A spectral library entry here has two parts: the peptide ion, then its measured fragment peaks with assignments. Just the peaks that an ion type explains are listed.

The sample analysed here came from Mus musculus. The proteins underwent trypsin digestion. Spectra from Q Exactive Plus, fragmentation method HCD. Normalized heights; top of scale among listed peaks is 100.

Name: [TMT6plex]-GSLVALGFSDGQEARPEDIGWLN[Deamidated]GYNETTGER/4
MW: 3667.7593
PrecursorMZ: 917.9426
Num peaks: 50
120.081 49 imm F
136.075 26 imm Y
159.091 100 imm W
175.119 23 y1+
177.102 7 int(GF-CO)
205.096 3 int(GF)
216.113 8 int(GW-CO)
229.118 3 int(DI)
230.170 10 tag ion
244.092 4 int(NE)
244.107 13 int(GW)
278.113 3 int(YN)
287.191 4 b1+
342.129 9 int(PED)
361.182 11 y3+
374.223 12 b2+
445.203 3 y4-NH3+
459.312 9 a3+
462.229 10 y4+
487.307 33 b3+
558.379 7 a4+
563.277 21 y5+
586.375 51 b4+
629.417 4 a5+
657.411 74 b5+
674.307 4 y6-H2O+
692.319 14 y6+
698.310 3 int(PEDIGW)
742.498 3 a6+
770.495 23 b6+
789.335 4 y7-NH3+
806.361 23 y7+
827.516 33 b7+
859.454 12 b15++
969.423 9 y8+
972.501 3 b17++
974.582 6 b8+
1026.444 37 y9+
1030.015 30 b18++
1054.494 4 y18++
1086.553 7 b19++
1106.559 4 b20-NH3++
1115.068 33 b20++
1124.451 6 y10-NH3+
1141.472 42 y10+
1176.643 10 b10+
1208.106 8 b21++
1254.558 12 y11+
1348.097 3 y24++
1441.635 3 y26-NH3++
Posterior probability: 99%

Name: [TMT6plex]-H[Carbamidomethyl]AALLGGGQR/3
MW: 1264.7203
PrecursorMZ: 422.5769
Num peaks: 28
101.071 4 imm Q
110.071 5 imm H
112.087 6 imm R-NH3
115.050 4 int(GG)
158.092 18 y1-NH3+
175.118 45 y1+
186.087 11 int(GQ)
212.628 41 b1++
230.169 48 tag ion
248.146 19 b2++
283.665 100 b3++
286.150 6 y2-NH3+
300.129 4 int(GGGQ)
340.207 9 b4++
343.171 4 y3-NH3+
360.197 4 y3+
400.193 5 y4-NH3+
417.219 12 y4+
457.213 9 y5-NH3+
467.291 13 a2+
474.240 82 y5+
495.286 27 b2+
538.328 18 a3+
566.323 54 b3+
587.324 31 y6+
651.411 11 a4+
679.405 13 b4+
700.407 5 y7+
Posterior probability: 90%